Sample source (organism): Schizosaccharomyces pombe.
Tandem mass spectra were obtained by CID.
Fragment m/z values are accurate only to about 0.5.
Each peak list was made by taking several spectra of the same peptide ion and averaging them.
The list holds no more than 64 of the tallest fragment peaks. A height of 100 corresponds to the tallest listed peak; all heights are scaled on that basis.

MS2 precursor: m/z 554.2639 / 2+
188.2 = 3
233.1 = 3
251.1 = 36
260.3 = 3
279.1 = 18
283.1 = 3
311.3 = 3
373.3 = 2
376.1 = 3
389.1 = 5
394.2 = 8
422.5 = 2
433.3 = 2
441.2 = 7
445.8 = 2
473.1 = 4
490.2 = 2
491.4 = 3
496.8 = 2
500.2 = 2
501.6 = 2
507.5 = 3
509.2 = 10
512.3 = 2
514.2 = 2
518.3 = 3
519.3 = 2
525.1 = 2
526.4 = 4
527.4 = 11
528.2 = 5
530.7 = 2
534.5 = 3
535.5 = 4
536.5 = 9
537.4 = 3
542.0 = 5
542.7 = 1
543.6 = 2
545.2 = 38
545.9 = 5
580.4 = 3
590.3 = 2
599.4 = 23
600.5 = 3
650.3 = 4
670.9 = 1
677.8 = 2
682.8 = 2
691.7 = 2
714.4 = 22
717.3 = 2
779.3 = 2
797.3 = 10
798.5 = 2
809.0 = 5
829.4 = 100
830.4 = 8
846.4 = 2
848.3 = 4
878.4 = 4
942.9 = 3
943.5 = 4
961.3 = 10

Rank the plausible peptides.
DYDDPELLK (prob. 99%)

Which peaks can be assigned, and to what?
y2: 260.3
y3: 373.3
y5: 599.4
y6: 714.4
y7: 829.4
y8^2+: 496.8
b2: 279.1
b3: 394.2
b4: 509.2
b7: 848.3
b8: 961.3
b3-H2O: 376.1
b8-H2O: 943.5
a2: 251.1
parent-H2O^2+: 545.2
y5 13C: 600.5
y7 13C: 830.4

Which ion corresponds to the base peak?
m/z 829.4 is labelled y7, which refers to the last 7 residues (DDPELLK), charge 1+.